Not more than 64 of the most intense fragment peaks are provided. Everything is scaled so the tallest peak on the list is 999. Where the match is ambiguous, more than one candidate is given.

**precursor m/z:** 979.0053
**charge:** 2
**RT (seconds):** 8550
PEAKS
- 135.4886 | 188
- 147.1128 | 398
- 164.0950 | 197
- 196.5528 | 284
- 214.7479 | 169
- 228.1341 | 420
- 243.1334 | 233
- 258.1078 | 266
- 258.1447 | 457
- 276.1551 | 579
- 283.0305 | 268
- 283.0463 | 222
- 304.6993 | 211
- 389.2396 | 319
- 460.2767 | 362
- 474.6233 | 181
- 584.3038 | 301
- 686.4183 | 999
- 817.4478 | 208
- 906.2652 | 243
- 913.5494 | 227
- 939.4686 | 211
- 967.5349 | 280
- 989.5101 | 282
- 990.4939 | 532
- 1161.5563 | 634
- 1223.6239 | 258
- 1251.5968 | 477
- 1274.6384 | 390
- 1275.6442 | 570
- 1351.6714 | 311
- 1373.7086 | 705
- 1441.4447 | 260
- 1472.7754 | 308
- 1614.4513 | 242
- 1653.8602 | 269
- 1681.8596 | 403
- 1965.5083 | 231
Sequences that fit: {"LNAGEVVIGDGGFVFALEK, carrying a sodium ion in place of a proton (+21.982 Da) at an undetermined site": 0.90}
Fragment ions: 147.1128: y_1, 228.1341: b_2, 243.1334: internal LE, 258.1078: internal AGE, 258.1447: y_2-H2O, 276.1551: y_2, 389.2396: y_3, 460.2767: y_4, 584.3038: b_6, 990.4939: b_10, 1161.5563: y_11, 1251.5968: b_13, 1274.6384: y_12, 1275.6442: y_12 13C, 1373.7086: y_13, 1472.7754: y_14, 1653.8602: a_17, 1681.8596: b_17

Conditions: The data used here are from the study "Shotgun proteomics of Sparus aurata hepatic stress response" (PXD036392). Material from Sparus aurata was analysed. The sample: material: liver; trial: hypoxia; time: 48 h. Protein digestion was performed with trypsin. The experiment used Q Exactive as its mass spectrometer.